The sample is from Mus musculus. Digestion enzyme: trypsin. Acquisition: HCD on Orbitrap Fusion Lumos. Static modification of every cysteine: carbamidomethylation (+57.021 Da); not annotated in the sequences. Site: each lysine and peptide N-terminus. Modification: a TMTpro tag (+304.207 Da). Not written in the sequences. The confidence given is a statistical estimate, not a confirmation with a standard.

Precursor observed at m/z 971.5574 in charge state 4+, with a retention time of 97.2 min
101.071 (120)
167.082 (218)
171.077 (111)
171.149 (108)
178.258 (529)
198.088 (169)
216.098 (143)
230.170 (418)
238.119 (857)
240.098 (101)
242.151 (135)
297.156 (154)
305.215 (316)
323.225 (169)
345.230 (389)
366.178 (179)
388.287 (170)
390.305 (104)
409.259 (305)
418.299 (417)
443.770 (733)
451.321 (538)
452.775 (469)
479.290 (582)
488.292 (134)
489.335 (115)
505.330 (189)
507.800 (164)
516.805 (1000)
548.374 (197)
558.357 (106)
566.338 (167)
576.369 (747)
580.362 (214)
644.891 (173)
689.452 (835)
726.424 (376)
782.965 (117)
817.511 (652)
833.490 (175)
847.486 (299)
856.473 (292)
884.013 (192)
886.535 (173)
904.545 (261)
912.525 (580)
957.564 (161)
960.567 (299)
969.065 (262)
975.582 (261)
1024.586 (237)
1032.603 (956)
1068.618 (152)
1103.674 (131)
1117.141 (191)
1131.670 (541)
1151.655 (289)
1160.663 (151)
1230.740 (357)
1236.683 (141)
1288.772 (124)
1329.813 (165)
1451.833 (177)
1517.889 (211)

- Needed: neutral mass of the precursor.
  The m/z less the proton mass (1.00728), all multiplied by 4, is 3882.200 Da.

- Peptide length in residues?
  A total of 28 residues.

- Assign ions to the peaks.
  451.321 -> y1 +K; 580.362 -> y2 +E; 856.473 -> y4 +EF; 1288.772 -> y5 +K; 644.891 -> y5^2; 1451.833 -> y6 +Y; 726.424 -> y6^2; 782.965 -> y7^2 +I; 833.490 -> y8^2 +T; 884.013 -> y9^2 +T; 912.525 -> y10^2 +G; 969.065 -> y11^2 +L; 1068.618 -> y13^2 +AQ; 1117.141 -> y14^2 +P; 1160.663 -> y15^2 +S; 418.299 -> b1 +I; 505.330 -> b2 +S; 576.369 -> b3 +A; 689.452 -> b4 +L; 817.511 -> b5 +Q; 904.545 -> b6 +S; 975.582 -> b7 +A; 1032.603 -> b8 +G; 1131.670 -> b9 +V; 1230.740 -> b10 +V; 1329.813 -> b11 +V; 1024.586 -> y12-NH3^2; 1151.655 -> y15-H2O^2; 558.357 -> b3-H2O; 886.535 -> b6-H2O; 957.564 -> b7-H2O; 390.305 -> a1; 548.374 -> a3; 1103.674 -> a9; 198.088 -> internal-QS-H2O; 216.098 -> internal-QS; 242.151 -> internal-LQ; 297.156 -> internal-PAQ; 101.071 -> imm Q; 305.215 -> cleaved tag

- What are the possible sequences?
  ISALQSAGVVVSM(+15.99)SPAQLGTTIYKEFEK
Confidence in the match: fairly high, 90%
Close rivals: none found

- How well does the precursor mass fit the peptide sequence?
  +9.5 ppm, based on a calculated m/z of 971.5481.

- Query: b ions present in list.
  b1, b2, b3, b4, b5, b6, b7, b8, b9, b10 and b11.